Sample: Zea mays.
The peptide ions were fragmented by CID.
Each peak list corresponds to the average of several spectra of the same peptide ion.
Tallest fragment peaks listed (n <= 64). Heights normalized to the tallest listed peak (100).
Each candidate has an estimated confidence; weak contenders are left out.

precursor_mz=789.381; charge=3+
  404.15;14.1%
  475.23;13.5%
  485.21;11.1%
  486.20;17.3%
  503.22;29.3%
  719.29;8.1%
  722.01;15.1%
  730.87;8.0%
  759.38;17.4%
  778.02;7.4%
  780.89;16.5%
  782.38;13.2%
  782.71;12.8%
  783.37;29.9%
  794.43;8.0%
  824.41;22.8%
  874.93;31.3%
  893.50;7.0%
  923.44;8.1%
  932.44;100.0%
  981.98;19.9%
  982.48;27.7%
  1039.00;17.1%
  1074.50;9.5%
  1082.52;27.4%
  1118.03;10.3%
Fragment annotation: 794.43 -> y7, 893.50 -> y8, 780.89 -> y15 2+, 824.41 -> y16 2+, 874.93 -> y17 2+, 932.44 -> y18 2+, 981.98 -> y19 2+, 1039.00 -> y20 2+, 1082.52 -> y21 2+, 722.01 -> y21 3+, 1118.03 -> y22 2+, 404.15 -> b4, 503.22 -> b5, 719.29 -> b7, 923.44 -> y18-H2O 2+, 485.21 -> b5-H2O, 486.20 -> b5-NH3, 475.23 -> a5, 783.37 -> parent-H2O 3+, 982.48 -> y19 2+ isotope
Suggested sequence: MASNVDTSTSGDGIHVVGLQSYK
Assignment confidence: high, 90%
Elemental formula: C99H160N28O37S; Theoretical neutral mass: 2365.1220 Da; Cleavages seen: 10 of 22; Stretches of unproven order: T9-H15, V17-K23